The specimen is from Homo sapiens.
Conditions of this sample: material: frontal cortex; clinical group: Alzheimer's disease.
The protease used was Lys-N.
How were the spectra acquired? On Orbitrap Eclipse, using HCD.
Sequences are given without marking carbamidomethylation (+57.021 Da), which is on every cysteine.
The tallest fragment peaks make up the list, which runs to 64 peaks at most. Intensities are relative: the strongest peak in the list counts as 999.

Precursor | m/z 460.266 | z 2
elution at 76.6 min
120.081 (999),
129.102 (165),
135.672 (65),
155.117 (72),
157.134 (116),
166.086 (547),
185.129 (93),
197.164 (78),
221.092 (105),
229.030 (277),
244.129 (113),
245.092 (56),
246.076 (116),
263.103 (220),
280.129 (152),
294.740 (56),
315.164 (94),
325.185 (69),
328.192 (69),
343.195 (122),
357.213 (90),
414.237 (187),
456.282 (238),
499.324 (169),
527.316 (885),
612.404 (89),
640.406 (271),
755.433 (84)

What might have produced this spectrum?
  KDVIALNF (very strong)

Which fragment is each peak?
mz,ion
120.081,F immonium
157.134,int(IA-CO)
166.086,y1
185.129,int(IA)
244.129,b2
263.103,y2-NH3
280.129,y2
325.185,b3-H2O
343.195,b3
456.282,b4
499.324,a5
527.316,b5
612.404,a6
640.406,b6

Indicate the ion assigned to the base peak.
m/z 120.081 = F immonium; the immonium ion of phenylalanine.

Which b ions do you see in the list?
b2, b3, b4, b5 and b6.